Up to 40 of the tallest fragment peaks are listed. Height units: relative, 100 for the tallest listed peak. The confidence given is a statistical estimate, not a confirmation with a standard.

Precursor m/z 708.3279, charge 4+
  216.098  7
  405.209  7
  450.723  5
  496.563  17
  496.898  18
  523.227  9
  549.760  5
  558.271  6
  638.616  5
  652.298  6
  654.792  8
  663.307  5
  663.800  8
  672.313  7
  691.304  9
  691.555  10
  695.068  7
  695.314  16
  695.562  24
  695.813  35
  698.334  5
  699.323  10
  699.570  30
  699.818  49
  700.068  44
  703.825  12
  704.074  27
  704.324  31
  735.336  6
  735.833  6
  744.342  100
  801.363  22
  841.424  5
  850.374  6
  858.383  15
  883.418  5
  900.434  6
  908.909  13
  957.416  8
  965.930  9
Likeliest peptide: QSKEIENANTNNPSADEFADHLGNSK [90%]
Molecular formula: C116H180N36O47
Theoretical neutral mass: 2829.2802 Da
Precursor error: +0.8 ppm
Neutral mass: 2829.282 Da
Residues the ladder does not order: Q1-S2, K3-A8, A15-F18, A19-L22, G23-K26
What each peak is:
b2	216.098
y4	405.209
b8++	450.723
y14+++	496.563
y14+++ M+1	496.898
b10-NH3++	549.760
b10++	558.271
y12++	652.298
b12-H2O++	663.307
b12-NH3++	663.800
b12++	672.313
y13++	695.813
b6-NH3	698.334
parent-H2O++++	703.825
parent-NH3++++	704.074
parent-NH3++++ M+1	704.324
y14-H2O++	735.336
y14-NH3++	735.833
y14++	744.342
y15++	801.363
y8	841.424
y16++	858.383
b8-NH3	883.418
b8	900.434
y17++	908.909
y18-NH3++	957.416
y18++	965.930

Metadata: MS2 fragmentation method: HCD. The peptides are synthetic standards.